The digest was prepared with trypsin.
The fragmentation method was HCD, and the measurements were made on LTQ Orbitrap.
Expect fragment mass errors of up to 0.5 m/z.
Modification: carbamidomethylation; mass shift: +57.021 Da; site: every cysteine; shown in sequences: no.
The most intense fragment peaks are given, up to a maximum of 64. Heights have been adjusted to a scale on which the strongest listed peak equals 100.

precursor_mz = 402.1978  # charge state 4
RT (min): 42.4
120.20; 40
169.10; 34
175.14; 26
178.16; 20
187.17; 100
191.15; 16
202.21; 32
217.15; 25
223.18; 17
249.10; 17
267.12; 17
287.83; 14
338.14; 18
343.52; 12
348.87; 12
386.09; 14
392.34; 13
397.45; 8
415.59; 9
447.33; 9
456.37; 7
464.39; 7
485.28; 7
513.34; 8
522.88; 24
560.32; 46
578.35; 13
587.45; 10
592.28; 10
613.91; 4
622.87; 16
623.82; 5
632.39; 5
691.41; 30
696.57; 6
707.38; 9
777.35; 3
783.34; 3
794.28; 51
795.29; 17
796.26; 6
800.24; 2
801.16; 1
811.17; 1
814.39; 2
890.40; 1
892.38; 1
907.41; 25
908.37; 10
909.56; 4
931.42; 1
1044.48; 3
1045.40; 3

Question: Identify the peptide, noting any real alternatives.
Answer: TIFAEHISDECKR
Probability correct: 99%

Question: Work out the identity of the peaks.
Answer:
120.20: Imm-F
175.14: y1
187.17: a2
217.15: b4²⁺
348.87: y8³⁺
415.59: y10³⁺
522.88: y8²⁺
578.35: y9-H2O²⁺
587.45: y9²⁺
592.28: y4
613.91: y10-H2O²⁺
622.87: y10²⁺
696.57: y11²⁺
707.38: y5
777.35: y6-NH3
794.28: y6
795.29: y6+i
907.41: y7
908.37: y7+i
1044.48: y8

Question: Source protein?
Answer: Large ribosomal subunit protein uL3 (rpl3, Q6Q418), residues 104 to 116.